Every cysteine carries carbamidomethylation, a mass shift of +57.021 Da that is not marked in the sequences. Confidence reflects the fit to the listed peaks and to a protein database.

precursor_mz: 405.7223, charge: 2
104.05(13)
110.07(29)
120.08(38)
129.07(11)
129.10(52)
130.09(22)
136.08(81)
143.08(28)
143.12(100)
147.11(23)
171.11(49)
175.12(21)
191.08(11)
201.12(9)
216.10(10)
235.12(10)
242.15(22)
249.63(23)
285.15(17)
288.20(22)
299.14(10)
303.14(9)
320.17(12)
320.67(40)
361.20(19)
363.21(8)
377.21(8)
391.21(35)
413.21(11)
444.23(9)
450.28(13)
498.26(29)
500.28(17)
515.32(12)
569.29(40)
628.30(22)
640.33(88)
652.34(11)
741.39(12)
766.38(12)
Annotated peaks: {"175.12": "y1 +R", "361.20": "y2 +W", "498.26": "y3 +H", "569.29": "y4 +A", "285.15": "y4²⁺", "640.33": "y5 +A", "320.67": "y5²⁺", "377.21": "y6²⁺ +L", "171.11": "b2 +GL", "242.15": "b3 +A", "143.12": "a2", "143.08": "int AA", "110.07": "immonium H"}
Top candidate: GLAAHWR (99%)
Molecular formula: C37H55N13O8; Calculated monoisotopic mass: 809.4297 Da; Precursor error: +0.5 ppm; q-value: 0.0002; Precursor neutral mass: 809.430 Da
Apparently also in the isolation window: YRAPYTTNSDFRK [z=4] - y1 147.11, b2 320.17, b3 391.21, y3 450.28, y5 652.34, y6 766.38

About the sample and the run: Enzyme used for proteolysis: trypsin. The spectra come from Orbitrap Exploris 480, and fragmentation was by HCD.